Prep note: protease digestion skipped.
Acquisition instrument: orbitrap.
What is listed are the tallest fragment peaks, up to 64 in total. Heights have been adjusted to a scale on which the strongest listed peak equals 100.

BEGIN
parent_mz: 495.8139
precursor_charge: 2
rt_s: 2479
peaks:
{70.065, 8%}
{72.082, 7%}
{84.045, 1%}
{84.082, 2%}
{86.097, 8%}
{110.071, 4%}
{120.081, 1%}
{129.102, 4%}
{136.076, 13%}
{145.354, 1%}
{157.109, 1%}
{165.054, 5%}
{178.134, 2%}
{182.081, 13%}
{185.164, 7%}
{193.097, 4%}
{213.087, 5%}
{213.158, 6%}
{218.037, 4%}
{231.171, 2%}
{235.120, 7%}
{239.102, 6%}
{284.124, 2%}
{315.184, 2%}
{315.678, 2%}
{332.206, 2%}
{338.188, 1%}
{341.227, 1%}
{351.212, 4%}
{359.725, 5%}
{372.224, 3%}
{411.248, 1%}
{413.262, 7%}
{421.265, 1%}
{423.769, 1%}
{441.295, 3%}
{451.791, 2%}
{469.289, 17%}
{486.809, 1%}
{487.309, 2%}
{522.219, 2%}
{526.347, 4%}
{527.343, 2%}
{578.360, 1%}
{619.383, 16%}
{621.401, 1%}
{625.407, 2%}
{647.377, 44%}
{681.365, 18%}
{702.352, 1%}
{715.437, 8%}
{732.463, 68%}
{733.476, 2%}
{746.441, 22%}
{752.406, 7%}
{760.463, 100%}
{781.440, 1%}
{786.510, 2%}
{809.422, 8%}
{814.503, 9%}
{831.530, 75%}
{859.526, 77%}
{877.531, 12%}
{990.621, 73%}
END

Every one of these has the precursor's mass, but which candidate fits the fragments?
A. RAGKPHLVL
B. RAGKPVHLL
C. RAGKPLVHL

A, peptide RAGKPHLVL. b and y ion matches: 6 for A, 4 for B and 3 for C.

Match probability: 0.85
Peak labels: 760.463 = b7, 859.526 = b8, 831.530 = a8, 990.621 = parent, 732.463 = a7, 647.377 = b6, 619.383 = a6, 86.097 = L/I immonium, 70.065 = P immonium, 413.262 = b4, 72.082 = V immonium, 213.158 = y2-H2O, 110.071 = H immonium, 372.224 = b7-NH3++, 84.082 = K-NH3 immonium, 231.171 = y2, 487.309 = parent-NH3++, 315.184 = b6-H2O++, 315.678 = b6-NH3++, 486.809 = parent-H2O++, 421.265 = b8-H2O++, 578.360 = y5
Looks chimeric with: RAIQPDAGY/2 at m/z 495.75, with 182.081 = y1, 239.102 = y2, 341.227 = b3, 469.289 = b4, 522.219 = y5, 681.365 = b6, 752.406 = b7, 809.422 = b8